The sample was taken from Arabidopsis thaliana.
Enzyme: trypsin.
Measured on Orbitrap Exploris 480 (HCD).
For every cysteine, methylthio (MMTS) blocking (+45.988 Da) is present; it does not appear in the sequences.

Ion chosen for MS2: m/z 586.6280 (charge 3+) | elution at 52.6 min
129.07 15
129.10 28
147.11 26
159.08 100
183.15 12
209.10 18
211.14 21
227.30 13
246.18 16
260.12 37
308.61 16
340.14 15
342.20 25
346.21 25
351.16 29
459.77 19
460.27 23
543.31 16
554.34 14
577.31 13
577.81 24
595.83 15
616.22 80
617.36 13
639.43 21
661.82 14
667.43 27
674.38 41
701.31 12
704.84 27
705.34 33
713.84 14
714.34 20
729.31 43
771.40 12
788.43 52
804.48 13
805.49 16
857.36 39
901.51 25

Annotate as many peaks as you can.
147.11 is y1 | 346.21 is y3 | 617.36 is y6 | 674.38 is y7 | 788.43 is y8 | 901.51 is y9 | 209.10 is b2 | 340.14 is b3 | 616.22 is b5 | 308.61 is b5(2+) | 729.31 is b6 | 857.36 is b7 | 129.10 is y1-18 | 771.40 is y8-17 | 159.08 is int GT

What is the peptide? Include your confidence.
AHMM[+15.9949]EIQINGGTIAQK
ID confidence: very likely, 90%
Next best: AHM[+15.9949]MEIQINGGTIAQK - long shot, 5%
These differ only in where the modification sits.